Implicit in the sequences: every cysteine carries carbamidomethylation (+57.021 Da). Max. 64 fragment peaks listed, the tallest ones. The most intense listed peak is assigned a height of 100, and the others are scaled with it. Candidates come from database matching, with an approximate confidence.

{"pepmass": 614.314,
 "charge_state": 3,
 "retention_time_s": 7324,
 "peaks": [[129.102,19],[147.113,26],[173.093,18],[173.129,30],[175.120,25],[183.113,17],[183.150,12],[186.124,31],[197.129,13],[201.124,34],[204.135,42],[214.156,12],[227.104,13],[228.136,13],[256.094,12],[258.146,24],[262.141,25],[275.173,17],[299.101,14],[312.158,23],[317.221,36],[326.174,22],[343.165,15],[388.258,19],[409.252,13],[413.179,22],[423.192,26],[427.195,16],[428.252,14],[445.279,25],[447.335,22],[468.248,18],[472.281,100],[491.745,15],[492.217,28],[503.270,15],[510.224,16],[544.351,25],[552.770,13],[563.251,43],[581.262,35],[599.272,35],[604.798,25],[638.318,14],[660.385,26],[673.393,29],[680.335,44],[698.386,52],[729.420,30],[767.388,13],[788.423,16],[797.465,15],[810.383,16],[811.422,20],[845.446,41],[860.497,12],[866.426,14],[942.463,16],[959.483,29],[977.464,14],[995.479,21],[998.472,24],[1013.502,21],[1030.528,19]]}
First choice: EPVDSAVLANGDEVQIGK - confident
Molecular formula: C78H129N21O30 | Backbone bonds with an ion: 13 of 17 | Observed mass: 1839.920 Da | Order not fixed by the main ion series: E1-P2, D4-A6, V7-L8
Peak identities:
- 147.113: y1
- 204.135: y2
- 317.221: y3
- 445.279: y4
- 544.351: y5
- 673.393: y6
- 788.423: y7
- 845.446: y8
- 959.483: y9
- 1030.528: y10
- 227.104: b2
- 326.174: b3
- 599.272: b6
- 811.422: b8
- 129.102: y1-18
- 186.124: y2-18
- 428.252: y4-17
- 942.463: y9-17
- 1013.502: y10-17
- 423.192: b4-18
- 510.224: b5-18
- 581.262: b6-18
- 680.335: b7-18
- 258.146: internal SAV
- 312.158: internal PVD

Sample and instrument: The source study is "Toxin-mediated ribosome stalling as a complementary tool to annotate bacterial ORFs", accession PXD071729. Species: Mycobacterium tuberculosis H37Rv. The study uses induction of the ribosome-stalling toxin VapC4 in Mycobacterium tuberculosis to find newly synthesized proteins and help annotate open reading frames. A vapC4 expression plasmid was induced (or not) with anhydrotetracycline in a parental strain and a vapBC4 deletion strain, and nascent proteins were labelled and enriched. The digesting enzyme was trypsin. Analysis was carried out on Orbitrap Eclipse.